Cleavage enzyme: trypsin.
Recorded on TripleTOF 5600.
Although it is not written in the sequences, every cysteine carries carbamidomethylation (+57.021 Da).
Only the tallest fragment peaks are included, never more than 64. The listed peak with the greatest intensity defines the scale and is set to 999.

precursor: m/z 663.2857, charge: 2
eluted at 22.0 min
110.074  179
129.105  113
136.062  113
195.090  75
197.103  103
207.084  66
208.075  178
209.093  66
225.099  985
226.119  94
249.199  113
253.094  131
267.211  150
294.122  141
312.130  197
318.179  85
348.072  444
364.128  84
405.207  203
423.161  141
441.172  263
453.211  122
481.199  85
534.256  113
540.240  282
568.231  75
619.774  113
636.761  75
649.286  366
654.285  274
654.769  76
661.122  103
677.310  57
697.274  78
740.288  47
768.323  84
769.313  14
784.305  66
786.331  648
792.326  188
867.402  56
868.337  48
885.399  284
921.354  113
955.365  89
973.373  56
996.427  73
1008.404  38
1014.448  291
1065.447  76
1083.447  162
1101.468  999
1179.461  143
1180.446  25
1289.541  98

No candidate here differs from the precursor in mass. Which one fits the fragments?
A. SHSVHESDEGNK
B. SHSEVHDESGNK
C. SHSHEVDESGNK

Result: B, SHSEVHDESGNK. Count the b and y ions that match: 10 for A, 18 for B and 14 for C.

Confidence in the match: secure
Identified fragments:
110.074,immonium H
197.103,a2
207.084,b2-H2O
225.099,b2
253.094,internal HD
294.122,b3-H2O
312.130,b3
318.179,y3
405.207,y4
423.161,b4-H2O
441.172,b4
453.211,internal HSEV
534.256,y5
540.240,b5
619.774,y11++
649.286,y6
654.285,p-H2O++
654.769,p-NH3++
677.310,b6
768.323,y7-H2O
769.313,y7-NH3
786.331,y7
792.326,b7
867.402,y8-H2O
885.399,y8
921.354,b8
996.427,y9-H2O
1008.404,b9
1014.448,y9
1101.468,y10
1179.461,b11